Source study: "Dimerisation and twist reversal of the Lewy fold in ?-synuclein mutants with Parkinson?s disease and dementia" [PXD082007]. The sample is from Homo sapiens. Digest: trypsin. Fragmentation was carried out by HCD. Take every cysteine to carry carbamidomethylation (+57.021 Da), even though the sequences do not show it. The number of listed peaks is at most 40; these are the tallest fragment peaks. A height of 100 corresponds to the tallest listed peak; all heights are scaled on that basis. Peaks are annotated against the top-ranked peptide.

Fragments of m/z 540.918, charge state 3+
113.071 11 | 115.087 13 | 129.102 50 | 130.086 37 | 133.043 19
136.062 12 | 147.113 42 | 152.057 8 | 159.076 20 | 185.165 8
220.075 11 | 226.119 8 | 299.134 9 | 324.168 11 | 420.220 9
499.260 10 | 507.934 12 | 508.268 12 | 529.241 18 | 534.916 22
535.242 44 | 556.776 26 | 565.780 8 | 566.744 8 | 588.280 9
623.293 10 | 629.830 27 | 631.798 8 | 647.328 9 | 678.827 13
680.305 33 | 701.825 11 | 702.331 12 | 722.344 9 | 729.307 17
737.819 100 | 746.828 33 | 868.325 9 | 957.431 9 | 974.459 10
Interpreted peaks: 147.113 y1 +K, 629.830 y11^2, 420.220 y11^3, 566.744 b10^2, 623.293 b11^2 +L, 680.305 b12^2 +N, 737.819 b13^2 +D, 129.102 y1-H2O, 130.086 y1-NH3, 678.827 y12-NH3^2, 722.344 y13-NH3^2, 729.307 b13-NH3^2, 133.043 a1, 220.075 a2, 534.916 prec-H2O^3, 535.242 prec-NH3^3
Top hit: CSDGERARAELNDK, probability 90%
Mods: only the fixed ones | Explained intensity: 60% | Backbone bonds with an ion: 5 of 13 | Protein match: Myosin-11 (MYH11, P35749) | Position in protein: 1268-1281 | Organism: Homo sapiens